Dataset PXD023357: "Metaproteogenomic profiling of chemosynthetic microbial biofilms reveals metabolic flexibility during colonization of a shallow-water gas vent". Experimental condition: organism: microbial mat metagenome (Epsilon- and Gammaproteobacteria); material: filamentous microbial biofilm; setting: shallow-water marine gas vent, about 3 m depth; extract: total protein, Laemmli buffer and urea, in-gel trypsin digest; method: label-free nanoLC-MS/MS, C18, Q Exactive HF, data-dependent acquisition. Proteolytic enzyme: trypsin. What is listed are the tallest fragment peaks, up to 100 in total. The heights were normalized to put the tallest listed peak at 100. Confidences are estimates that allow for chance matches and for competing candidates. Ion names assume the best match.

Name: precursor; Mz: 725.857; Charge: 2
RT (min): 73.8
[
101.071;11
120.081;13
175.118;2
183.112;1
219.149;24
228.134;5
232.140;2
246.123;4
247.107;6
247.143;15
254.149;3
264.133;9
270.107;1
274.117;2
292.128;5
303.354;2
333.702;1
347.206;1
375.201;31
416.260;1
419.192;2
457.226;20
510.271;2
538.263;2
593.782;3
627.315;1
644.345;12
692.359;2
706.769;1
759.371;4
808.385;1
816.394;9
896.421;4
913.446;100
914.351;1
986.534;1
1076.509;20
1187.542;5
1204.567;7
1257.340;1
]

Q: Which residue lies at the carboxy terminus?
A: That is arginine (R).

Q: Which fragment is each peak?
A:
175.118 y1 +R
232.140 y2 +G
416.260 y4 +AL
644.345 y6 +NN
759.371 y7 +D
816.394 y8 +G
913.446 y9 +P
457.226 y9++
1076.509 y10 +Y
1204.567 y11 +Q
247.143 b2 +FV
375.201 b3 +Q
538.263 b4 +Y
627.315 y6-NH3
896.421 y9-NH3
1187.542 y11-NH3
593.782 y11-H2O++
219.149 a2
347.206 a3
510.271 a4
228.134 internal VQ
264.133 internal QY-CO
270.107 internal PGD
292.128 internal QY
101.071 imm. Q
120.081 imm. F

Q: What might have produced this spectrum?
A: {"FVQYPGDNNALGR": "99%"}